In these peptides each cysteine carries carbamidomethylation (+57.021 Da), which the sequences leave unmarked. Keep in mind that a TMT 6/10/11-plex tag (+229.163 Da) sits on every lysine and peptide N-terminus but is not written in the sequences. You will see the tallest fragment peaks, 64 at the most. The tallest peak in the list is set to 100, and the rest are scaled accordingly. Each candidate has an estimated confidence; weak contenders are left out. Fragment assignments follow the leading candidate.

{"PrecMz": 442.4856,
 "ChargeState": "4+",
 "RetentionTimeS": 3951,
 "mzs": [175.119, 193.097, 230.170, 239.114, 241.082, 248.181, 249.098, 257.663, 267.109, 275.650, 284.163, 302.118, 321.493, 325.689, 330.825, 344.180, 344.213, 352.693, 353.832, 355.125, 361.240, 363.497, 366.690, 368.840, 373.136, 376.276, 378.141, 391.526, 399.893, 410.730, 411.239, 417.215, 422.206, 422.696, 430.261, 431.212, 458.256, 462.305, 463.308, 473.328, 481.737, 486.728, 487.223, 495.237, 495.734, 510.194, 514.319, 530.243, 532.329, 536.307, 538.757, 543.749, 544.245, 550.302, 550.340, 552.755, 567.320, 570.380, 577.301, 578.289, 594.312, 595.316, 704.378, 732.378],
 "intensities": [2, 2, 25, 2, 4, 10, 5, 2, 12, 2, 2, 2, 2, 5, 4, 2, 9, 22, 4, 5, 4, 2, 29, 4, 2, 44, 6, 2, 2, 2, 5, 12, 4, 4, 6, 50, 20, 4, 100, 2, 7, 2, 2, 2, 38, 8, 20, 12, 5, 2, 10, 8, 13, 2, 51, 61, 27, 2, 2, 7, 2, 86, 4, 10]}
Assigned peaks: 463.31: y2, 595.32: b3, 552.76: b7^2, 550.34: y3, 431.21: b5^2, 376.28: y1, 495.73: b6^2, 366.69: b4^2, 567.32: a3, 230.17: whole tag, 458.26: b2, 544.25: b7-NH3^2, 267.11: internal HE, 732.38: b4, 344.21: b1, 510.19: internal HEEN, 543.75: b7-H2O^2, 578.29: b3-NH3, 430.26: a2, 249.10: internal HE-H2O, 532.33: y3-H2O, 355.13: internal EEN-H2O, 368.84: b7^3, 422.70: b5-NH3^2, 330.83: b6^3, 704.38: a4, 422.21: b5-H2O^2, 486.73: b6-H2O^2, 239.11: internal HE-CO, 577.30: b3-H2O, 487.22: b6-NH3^2, 373.14: internal EEN
Best match: NNHHEENISSK
Probability: 99%
Modifications: only the fixed ones | Formula: C68[13C]8H121N21[15N]2O25 | Theoretical neutral mass: 1765.9113 Da | Precursor error: +1.1 ppm | Explained intensity: 80% | Bond coverage: 10 of 10 | From protein: Spectrin alpha chain, non-erythrocytic 1 (SPTAN1, Q13813) | Position in protein: 1940-1950 | Species: Homo sapiens | Measured neutral mass: 1765.913 Da | Order not fixed by the main ion series: none

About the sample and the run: The biological source of the sample is Homo sapiens. The sample: material: lung tissue; clinical group: never-smoker lung adenocarcinoma without EGFR or ALK alteration; extract: tryptic peptides, high-pH reversed-phase fraction, global proteome; fraction: 20. The protein sample was treated with trypsin for digestion. Note that the data were acquired on Q Exactive with HCD fragmentation.